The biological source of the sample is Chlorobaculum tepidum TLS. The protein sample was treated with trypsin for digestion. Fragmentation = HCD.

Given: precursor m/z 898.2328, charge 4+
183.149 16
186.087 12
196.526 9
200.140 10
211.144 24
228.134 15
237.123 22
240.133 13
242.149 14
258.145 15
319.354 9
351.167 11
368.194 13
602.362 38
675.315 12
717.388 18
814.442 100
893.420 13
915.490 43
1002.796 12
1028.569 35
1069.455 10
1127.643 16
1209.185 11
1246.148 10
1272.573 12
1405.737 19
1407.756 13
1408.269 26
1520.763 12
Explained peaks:
183.149 → PL-CO internal
186.087 → QG internal
200.140 → a3
211.144 → PL internal
228.134 → b3
240.133 → GVT-H2O internal
242.149 → IQ internal
258.145 → GVT internal
602.362 → y6
717.388 → y7
814.442 → y8
915.490 → y9
1028.569 → y10
1127.643 → y11
1246.148 → y23 2+
1405.737 → y13
1407.756 → y26 2+
1408.269 → y26 2+ isotope
1520.763 → y14
Peptide call: GGIQGVTYPLISDINKTIAKDYDVLTPDGSVALR 90%
Mods: none
Chemical formula: C160H261N41O52
Share of listed intensity explained: 77%
Protein match: Thioredoxin peroxidase (CT1492, Q8KCD0)
Position in protein: 93-126
Organism: Chlorobaculum tepidum
Precursor neutral mass: 3588.902 Da
Stretches of unproven order: G1-I3, Q4-Y8, P9-I11, S12-K20, Y22-D23, G29-R34